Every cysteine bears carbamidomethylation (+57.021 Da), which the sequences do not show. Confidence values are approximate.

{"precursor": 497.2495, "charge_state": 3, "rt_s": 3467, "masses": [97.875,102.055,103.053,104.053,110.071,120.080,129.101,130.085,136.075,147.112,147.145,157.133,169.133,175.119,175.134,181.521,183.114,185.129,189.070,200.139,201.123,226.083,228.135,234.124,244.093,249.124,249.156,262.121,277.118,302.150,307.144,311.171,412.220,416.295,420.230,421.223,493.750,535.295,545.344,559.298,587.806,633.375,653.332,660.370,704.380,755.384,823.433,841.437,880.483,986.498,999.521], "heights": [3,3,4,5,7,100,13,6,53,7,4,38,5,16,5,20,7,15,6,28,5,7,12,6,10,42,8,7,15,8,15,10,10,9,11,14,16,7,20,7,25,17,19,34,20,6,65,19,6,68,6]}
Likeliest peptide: FENLYYDELKR (very high, 99%)
Modifications: none
Molecular formula: C69H100N16O21
Monoisotopic mass: 1488.7249 Da
Mass error: +1.2 ppm
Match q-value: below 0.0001
From protein: Transmembrane protein (TGME49_205360, S8GDT3)
Location: 1186-1196
Protein's organism: Toxoplasma gondii
Observed mass: 1488.727 Da
Order not fixed by the main ion series: F1-E2, N3-L4, L9-K10
What each peak is: 102.055 immonium E, 120.080 immonium F, 136.075 immonium Y, 175.119 y1, 200.139 y3-NH3++, 226.083 internal EN-H2O, 228.135 internal NL, 244.093 internal EN, 249.124 a2, 277.118 b2, 412.220 y6++, 416.295 y3, 493.750 y7++, 545.344 y4, 660.370 y5, 823.433 y6, 986.498 y7

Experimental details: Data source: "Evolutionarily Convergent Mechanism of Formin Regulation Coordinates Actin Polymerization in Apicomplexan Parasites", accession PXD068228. The sample was sourced from Toxoplasma gondii ME49. The study asks how formin 1 (FRM1) in Toxoplasma gondii is positioned at the parasite apex and regulated during the switch from intracellular replication to motility. Proteins bound to beads, likely co-purifying with FRM1, were identified by mass spectrometry; this revealed a complex with a protein methyltransferase. The sample: strain: ME49; extract: in-gel tryptic digest. Peptides were generated by digestion with trypsin. These spectra were measured on Orbitrap Eclipse.